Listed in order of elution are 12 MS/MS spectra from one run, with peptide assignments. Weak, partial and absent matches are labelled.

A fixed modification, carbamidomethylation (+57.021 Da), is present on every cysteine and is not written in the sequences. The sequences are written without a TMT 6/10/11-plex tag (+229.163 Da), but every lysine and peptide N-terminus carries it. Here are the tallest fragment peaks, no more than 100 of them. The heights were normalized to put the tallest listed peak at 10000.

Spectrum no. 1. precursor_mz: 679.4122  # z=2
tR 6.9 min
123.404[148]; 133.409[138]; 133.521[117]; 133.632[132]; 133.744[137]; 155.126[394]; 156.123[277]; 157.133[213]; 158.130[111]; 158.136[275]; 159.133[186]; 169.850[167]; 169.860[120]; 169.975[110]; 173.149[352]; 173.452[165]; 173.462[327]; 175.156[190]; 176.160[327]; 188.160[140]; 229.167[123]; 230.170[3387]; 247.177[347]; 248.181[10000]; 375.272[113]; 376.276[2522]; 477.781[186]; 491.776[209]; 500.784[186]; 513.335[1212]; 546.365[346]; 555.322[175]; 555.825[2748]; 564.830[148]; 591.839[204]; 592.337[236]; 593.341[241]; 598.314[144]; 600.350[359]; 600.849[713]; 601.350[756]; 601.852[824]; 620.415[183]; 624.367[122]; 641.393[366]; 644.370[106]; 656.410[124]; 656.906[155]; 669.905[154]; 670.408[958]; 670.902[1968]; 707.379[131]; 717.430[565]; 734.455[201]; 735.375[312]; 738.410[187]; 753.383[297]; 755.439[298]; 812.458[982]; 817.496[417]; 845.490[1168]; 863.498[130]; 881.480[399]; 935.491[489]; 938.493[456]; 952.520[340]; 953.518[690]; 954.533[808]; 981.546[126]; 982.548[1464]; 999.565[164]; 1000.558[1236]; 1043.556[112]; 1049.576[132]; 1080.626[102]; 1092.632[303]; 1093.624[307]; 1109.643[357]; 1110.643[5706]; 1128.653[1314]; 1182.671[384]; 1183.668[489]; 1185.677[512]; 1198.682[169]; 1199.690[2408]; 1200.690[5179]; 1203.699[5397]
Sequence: unidentified

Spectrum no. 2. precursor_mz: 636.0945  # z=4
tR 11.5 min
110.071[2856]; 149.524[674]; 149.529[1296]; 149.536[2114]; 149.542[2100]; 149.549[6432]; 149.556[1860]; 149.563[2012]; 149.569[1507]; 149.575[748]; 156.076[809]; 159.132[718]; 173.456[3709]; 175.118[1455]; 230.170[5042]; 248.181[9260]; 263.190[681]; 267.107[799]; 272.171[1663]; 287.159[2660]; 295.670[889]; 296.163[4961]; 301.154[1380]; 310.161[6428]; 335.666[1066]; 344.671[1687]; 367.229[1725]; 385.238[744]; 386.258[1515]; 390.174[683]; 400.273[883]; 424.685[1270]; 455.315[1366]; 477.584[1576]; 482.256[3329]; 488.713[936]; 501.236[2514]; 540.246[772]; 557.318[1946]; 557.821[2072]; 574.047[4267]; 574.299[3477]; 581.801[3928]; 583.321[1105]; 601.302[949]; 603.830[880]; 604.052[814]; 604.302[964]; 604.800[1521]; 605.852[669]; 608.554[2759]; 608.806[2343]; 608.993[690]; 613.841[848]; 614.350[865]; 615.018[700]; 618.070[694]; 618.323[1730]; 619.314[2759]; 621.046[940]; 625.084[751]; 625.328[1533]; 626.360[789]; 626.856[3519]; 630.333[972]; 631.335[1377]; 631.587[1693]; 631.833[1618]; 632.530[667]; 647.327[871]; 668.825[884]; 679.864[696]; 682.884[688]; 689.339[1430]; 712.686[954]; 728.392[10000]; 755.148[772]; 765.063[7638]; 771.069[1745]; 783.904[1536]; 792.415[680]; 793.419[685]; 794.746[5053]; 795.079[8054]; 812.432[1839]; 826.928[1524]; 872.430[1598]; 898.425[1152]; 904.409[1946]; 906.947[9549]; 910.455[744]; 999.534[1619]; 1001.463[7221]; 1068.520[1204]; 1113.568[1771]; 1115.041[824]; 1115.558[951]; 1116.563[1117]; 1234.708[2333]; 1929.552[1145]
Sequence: unknown

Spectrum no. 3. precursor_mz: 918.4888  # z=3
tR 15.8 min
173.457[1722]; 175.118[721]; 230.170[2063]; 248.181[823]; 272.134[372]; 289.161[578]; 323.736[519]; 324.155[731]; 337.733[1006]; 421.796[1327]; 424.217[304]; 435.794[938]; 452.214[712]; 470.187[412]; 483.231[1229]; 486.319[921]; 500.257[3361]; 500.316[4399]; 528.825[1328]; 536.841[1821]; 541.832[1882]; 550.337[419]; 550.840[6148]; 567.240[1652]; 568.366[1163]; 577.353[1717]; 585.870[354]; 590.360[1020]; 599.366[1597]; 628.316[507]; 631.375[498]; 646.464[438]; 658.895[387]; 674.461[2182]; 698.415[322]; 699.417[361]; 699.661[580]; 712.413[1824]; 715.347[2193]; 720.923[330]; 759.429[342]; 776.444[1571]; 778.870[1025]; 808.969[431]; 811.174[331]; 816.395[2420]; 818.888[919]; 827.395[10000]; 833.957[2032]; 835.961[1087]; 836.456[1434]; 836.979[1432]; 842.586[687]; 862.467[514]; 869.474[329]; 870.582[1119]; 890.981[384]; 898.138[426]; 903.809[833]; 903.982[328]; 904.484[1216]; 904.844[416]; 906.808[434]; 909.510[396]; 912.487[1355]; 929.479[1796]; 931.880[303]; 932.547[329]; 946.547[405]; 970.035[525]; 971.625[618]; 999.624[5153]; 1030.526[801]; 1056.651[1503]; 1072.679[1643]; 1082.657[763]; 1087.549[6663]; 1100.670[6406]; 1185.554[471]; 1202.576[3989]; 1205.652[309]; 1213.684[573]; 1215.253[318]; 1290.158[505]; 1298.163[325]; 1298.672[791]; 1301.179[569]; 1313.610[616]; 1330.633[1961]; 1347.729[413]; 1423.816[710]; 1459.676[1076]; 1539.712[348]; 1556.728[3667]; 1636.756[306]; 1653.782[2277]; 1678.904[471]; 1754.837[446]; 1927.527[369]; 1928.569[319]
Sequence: none found

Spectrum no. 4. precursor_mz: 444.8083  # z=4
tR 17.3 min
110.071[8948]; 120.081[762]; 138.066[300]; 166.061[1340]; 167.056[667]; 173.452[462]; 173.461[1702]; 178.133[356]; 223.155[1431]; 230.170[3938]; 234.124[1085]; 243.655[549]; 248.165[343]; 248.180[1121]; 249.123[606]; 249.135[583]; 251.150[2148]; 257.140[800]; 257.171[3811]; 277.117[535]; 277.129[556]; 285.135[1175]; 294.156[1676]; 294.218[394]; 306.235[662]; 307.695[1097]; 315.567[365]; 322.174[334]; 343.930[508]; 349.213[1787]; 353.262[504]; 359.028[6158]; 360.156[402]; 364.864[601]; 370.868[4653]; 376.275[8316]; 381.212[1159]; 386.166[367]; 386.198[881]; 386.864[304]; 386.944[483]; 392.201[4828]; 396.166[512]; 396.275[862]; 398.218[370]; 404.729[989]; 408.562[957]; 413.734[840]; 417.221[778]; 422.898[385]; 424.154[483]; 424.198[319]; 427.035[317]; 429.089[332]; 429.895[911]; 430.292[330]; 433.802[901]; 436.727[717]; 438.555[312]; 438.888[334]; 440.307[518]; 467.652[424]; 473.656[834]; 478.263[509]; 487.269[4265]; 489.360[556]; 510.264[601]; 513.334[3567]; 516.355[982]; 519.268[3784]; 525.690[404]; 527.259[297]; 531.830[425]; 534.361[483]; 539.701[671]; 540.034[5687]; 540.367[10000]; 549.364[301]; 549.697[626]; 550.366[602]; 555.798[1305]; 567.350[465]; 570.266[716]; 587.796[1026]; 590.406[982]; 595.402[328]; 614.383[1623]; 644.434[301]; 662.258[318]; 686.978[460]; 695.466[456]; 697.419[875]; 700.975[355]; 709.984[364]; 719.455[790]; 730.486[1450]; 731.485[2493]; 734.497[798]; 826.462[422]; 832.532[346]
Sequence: KKIETLK, probability 80%; anything else, probability 20%
Annotation:
230.170 → whole tag
294.218 → b1++
315.567 → b2+++
353.262 → b3+++
376.275 → y1
396.275 → b4+++
440.307 → parent-H2O++++
467.652 → b6+++
489.360 → y2
590.406 → y3
595.402 → y6++
644.434 → b5++
700.975 → b6++
719.455 → y4
832.532 → y5

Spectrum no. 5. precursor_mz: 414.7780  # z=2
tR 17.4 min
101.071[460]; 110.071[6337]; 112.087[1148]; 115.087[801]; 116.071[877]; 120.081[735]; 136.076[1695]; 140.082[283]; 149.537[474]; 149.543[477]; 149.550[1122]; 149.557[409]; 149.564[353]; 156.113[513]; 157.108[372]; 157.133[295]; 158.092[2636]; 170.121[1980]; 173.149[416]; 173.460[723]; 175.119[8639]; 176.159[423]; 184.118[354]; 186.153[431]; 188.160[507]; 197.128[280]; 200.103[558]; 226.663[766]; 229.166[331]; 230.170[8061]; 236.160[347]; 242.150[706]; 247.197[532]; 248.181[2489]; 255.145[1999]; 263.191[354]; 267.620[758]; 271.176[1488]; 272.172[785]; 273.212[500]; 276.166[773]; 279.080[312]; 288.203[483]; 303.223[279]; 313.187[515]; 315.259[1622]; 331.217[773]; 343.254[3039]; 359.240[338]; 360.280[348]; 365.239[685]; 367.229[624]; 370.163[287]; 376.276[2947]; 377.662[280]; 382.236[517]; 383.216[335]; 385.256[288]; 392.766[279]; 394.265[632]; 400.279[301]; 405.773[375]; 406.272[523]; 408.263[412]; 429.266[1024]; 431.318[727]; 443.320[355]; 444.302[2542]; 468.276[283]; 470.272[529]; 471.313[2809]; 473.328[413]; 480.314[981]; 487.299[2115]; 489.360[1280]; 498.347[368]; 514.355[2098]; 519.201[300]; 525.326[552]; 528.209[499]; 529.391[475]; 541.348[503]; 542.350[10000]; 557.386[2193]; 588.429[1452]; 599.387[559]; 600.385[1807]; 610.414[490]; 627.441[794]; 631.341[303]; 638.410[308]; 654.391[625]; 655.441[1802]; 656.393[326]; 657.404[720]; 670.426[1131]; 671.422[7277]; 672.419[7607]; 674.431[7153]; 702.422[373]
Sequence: no peptide assigned

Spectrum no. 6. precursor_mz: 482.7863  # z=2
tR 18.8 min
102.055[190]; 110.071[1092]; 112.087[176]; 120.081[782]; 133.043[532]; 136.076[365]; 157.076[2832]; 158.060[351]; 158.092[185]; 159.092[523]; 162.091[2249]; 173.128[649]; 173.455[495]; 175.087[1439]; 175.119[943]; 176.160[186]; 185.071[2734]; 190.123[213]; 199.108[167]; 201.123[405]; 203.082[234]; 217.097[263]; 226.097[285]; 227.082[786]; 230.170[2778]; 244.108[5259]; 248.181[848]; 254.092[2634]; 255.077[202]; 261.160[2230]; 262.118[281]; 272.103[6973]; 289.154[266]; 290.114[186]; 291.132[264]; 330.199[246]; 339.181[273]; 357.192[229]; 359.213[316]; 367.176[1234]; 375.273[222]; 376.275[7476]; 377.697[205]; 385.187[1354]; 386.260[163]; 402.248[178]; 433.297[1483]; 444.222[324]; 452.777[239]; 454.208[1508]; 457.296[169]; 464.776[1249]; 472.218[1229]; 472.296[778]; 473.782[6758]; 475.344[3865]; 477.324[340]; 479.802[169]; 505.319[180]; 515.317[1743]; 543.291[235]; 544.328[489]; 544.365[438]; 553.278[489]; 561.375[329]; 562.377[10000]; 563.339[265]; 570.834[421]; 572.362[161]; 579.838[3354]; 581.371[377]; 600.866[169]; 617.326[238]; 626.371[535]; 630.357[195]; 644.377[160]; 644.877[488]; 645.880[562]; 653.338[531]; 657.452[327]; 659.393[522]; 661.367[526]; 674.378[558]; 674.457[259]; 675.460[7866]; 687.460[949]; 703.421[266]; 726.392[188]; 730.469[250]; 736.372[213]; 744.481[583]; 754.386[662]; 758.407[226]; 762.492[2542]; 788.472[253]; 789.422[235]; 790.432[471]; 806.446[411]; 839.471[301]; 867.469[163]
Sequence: not identified

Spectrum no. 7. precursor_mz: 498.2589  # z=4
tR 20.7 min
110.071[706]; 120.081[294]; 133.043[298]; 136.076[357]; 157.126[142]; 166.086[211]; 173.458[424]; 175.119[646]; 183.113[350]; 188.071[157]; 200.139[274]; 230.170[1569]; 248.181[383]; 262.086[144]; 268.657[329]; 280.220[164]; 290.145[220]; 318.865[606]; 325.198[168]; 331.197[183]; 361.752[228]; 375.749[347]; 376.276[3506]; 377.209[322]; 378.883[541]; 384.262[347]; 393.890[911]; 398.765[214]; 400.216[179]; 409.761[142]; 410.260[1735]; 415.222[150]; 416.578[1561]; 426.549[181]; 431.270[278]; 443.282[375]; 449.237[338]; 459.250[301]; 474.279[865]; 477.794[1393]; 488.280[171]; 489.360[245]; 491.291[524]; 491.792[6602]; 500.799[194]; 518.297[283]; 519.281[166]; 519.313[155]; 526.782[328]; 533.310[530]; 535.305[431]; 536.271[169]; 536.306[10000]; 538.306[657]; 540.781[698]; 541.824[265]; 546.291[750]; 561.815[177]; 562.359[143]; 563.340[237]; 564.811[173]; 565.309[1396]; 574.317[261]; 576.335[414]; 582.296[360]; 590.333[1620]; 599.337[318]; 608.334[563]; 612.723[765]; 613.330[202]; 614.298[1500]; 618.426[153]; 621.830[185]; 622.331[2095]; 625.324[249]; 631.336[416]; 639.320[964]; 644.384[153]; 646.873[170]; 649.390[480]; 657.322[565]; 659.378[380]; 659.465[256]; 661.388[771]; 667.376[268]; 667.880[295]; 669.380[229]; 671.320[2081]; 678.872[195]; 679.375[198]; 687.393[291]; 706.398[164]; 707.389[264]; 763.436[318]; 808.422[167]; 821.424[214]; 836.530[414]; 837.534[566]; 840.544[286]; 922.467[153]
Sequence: not identified

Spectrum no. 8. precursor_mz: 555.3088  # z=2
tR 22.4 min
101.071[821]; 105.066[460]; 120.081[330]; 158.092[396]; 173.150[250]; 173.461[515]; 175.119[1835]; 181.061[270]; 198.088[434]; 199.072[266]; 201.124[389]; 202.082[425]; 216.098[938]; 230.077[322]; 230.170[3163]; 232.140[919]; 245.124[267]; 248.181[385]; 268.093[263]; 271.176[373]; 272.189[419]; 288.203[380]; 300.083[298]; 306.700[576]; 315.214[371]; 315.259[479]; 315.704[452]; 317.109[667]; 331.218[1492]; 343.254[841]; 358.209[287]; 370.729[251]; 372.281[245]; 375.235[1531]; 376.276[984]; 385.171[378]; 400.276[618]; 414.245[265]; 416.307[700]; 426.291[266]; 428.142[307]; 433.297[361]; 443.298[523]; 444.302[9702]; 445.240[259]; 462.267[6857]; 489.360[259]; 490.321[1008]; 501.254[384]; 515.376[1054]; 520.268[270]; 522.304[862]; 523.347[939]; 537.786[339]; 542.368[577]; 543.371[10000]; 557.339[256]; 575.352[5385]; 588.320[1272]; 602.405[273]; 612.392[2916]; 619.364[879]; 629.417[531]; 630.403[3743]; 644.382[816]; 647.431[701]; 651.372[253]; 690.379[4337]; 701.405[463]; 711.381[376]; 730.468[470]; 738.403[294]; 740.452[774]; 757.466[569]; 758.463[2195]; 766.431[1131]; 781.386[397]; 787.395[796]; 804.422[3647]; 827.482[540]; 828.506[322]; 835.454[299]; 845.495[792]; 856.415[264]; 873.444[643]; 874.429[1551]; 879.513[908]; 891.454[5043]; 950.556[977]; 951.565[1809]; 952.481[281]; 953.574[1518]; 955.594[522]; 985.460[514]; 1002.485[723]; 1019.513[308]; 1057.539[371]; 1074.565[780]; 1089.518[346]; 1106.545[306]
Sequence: VSGDIFSR, probability 50%; anything else, probability 50%
Annotation:
120.081 → imm(F)
158.092 → y1-NH3
175.119 → y1
230.170 → whole tag
245.124 → y2-NH3
522.304 → y4
588.320 → b4
701.405 → b5
781.386 → y7

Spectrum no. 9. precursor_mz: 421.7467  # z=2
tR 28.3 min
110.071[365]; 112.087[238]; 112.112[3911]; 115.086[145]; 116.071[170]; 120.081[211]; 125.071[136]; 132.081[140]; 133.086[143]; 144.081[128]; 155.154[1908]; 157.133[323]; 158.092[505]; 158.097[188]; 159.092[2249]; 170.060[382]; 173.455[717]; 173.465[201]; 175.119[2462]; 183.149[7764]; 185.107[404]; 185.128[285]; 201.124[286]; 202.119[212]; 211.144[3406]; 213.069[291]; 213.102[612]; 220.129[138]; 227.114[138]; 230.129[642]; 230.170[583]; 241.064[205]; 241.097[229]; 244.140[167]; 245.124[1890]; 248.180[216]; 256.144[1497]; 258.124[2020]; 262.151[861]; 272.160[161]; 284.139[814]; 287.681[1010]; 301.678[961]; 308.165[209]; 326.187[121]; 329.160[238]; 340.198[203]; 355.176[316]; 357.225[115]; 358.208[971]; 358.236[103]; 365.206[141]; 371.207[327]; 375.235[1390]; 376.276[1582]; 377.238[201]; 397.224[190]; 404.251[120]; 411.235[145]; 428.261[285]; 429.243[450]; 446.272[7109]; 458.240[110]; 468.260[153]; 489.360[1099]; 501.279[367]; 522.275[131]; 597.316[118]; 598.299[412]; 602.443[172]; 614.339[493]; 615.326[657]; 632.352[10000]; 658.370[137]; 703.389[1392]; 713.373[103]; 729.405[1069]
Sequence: none found

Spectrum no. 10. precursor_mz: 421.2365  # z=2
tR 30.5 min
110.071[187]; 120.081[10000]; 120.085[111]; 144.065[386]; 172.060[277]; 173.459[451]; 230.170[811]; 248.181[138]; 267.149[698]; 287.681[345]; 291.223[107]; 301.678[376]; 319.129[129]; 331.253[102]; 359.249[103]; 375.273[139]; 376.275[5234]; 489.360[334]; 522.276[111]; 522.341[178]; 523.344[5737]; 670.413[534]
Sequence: no peptide assigned

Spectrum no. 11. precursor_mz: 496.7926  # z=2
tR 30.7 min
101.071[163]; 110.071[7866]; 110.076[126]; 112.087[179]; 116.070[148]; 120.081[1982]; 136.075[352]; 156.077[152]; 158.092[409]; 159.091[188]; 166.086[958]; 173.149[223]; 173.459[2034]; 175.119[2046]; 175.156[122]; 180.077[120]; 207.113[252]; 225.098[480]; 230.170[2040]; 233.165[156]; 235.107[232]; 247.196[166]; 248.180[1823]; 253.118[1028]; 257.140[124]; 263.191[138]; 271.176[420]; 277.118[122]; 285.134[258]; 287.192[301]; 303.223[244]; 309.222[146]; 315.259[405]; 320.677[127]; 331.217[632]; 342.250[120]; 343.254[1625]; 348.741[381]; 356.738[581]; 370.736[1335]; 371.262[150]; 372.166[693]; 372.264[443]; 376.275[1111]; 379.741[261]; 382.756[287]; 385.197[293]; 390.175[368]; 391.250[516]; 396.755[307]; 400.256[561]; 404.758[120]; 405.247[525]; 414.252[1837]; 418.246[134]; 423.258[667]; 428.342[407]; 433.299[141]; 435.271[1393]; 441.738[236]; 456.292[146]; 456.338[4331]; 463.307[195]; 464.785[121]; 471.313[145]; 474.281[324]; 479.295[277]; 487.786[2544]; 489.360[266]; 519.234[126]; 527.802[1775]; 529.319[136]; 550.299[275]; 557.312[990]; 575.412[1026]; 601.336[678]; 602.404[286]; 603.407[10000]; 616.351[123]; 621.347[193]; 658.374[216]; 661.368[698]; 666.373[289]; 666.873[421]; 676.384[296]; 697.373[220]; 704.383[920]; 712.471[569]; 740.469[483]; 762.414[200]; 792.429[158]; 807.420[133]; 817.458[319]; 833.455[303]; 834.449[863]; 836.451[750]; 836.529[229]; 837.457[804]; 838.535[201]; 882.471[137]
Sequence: unassigned

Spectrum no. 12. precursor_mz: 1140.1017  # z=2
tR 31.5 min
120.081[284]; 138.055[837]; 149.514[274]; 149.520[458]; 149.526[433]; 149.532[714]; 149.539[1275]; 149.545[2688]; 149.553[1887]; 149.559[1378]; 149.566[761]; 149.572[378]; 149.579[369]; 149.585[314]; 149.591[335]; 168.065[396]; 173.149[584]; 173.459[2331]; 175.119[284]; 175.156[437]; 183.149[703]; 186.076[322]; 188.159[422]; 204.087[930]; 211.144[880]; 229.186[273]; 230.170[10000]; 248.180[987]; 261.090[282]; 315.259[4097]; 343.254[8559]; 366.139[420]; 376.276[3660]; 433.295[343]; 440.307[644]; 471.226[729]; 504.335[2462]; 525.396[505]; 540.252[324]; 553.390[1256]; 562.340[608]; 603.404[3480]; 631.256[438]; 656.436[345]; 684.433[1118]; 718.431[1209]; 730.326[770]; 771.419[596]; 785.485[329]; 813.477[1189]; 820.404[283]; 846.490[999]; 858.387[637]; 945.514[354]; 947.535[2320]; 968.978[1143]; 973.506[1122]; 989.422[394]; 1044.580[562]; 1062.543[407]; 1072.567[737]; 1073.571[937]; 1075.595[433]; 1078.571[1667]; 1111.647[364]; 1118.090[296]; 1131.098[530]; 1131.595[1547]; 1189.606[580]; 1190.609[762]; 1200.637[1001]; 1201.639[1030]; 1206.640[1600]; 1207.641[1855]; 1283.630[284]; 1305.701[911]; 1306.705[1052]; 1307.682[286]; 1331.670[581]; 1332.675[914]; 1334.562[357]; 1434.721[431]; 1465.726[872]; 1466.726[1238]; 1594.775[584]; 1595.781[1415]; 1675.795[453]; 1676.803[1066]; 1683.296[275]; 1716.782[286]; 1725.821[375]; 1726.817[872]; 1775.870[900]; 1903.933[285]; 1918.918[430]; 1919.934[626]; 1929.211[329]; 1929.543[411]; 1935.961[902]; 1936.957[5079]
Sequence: not identified
A peptide near this m/z would explain some peaks: LPLMECVQMTQDVQK, charge 2, m/z 1139.61; its peaks: y1 376.276, b2 440.307, y2 504.335, b3 553.390, y3 603.404, b4 684.433, y4 718.431, b5 813.477, y5 846.490, y6 947.535, b6 973.506, b7 1072.567, y7 1078.571, b8 1200.637, y8 1206.640, y9 1305.701, b9 1331.670, y10 1465.726, y11 1594.775, b12 1675.795, y12 1725.821, y14 1935.961

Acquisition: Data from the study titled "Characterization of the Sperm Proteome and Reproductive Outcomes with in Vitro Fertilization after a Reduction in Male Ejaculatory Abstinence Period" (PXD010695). Sample species: Homo sapiens. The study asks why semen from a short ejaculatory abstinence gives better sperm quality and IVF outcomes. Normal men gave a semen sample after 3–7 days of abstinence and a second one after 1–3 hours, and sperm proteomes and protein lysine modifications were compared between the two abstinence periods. The sample: material: sperm from semen; clinical group: normal. Proteins were subjected to digestion with trypsin. MS2 spectra: HCD, acquired on Orbitrap Fusion.